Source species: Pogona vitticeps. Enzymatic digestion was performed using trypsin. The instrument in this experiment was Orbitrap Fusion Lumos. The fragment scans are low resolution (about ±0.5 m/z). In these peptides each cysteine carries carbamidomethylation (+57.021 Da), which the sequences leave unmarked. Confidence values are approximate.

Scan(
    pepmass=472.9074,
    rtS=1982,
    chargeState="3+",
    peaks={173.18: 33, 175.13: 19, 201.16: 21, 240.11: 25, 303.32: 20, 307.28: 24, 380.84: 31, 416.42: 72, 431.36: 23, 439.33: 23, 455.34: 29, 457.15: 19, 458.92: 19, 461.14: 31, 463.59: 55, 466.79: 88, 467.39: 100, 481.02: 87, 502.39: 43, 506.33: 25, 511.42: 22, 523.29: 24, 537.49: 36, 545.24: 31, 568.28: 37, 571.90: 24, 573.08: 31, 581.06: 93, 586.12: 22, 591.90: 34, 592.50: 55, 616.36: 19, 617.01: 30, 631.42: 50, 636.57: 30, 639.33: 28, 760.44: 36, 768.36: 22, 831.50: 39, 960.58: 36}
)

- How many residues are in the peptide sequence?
  12 residues long.

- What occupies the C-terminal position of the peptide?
  Arginine, symbol R.

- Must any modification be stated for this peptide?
  No, none.

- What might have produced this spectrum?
  QQSLEAEEAKQR
Confidence: 0.99

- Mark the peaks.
  y1 175.13; b2-NH3 240.11; y2 303.32; y6²⁺ 380.84; y7²⁺ 416.42; y3 431.36; b4-H2O 439.33; b4 457.15; y8²⁺ 481.02; y4 502.39; y9²⁺ 537.49; y10-H2O²⁺ 571.90; y10²⁺ 581.06; y5 631.42; b6-H2O 639.33; y6 760.44; b7-H2O 768.36; y7 831.50; y8 960.58

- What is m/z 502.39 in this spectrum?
  The ion observed at m/z 502.39 is y4. It represents the last 4 residues (AKQR), charge 1+.

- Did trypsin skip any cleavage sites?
  1, on the C-terminal side of K10.